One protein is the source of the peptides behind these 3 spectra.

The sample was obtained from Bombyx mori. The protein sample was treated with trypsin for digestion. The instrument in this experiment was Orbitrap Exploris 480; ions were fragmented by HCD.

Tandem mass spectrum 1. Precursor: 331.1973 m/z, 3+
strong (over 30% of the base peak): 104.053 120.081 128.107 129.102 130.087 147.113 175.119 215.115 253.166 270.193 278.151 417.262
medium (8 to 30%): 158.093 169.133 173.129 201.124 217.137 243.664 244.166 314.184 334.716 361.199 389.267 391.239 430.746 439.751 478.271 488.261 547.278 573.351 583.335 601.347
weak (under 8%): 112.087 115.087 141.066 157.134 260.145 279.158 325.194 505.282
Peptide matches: {"IRFPSLMK": "99%"}
Peak identities:
147.113 → y1
278.151 → y2
391.239 → y3
478.271 → y4
439.751 → y7(2+)
270.193 → b2
417.262 → b3
601.347 → b5
129.102 → y1-18
130.087 → y1-17
260.145 → y2-18
279.158 → y5-18(2+)
430.746 → y7-18(2+)
253.166 → b2-17
583.335 → b5-18
389.267 → a3
573.351 → a5
325.194 → precursor-18(3+)
173.129 → internal SL-28
201.124 → internal SL
488.261 → internal RFPS
104.053 → immonium M
112.087 → immonium R-17
120.081 → immonium F

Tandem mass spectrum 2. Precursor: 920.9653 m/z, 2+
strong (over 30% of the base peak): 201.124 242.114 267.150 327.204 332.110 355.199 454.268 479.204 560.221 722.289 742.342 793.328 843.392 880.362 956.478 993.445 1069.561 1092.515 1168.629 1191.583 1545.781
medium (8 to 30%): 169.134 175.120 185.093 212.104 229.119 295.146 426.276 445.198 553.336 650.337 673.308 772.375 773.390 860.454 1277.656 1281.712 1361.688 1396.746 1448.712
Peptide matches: {"DISEDIVLITGAGHGMGR": "99%"}
Peak identities:
175.120 → y1
742.342 → y8
843.392 → y9
956.478 → y10
1069.561 → y11
1168.629 → y12
1281.712 → y13
1396.746 → y14
229.119 → b2
445.198 → b4
560.221 → b5
673.308 → b6
772.375 → b7
201.124 → a2
332.110 → internal SED

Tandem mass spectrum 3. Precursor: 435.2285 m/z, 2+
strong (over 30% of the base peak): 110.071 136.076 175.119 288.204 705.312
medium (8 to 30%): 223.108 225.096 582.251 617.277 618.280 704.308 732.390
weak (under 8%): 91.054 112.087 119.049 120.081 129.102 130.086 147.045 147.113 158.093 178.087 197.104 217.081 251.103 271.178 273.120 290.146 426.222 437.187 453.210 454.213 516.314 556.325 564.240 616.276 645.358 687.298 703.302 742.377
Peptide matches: {"HSELDIR": "99%"}
Peak identities:
175.119 → y1
288.204 → y2
516.314 → y4
645.358 → y5
732.390 → y6
225.096 → b2
582.251 → b5
158.093 → y1-17
271.178 → y2-17
564.240 → b5-18
197.104 → a2
426.222 → precursor-18(2+)
217.081 → internal SE
110.071 → immonium H
112.087 → immonium R-17

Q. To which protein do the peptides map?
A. Short-chain dehydrogenase/reductase 3 (A0A8R2G730).

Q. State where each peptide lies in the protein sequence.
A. DISEDIVLITGAGHGMGR (43-60), HSELDIR (142-148), IRFPSLMK (243-250).

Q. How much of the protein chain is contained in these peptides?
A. 33 of the 307 residues, or 11%.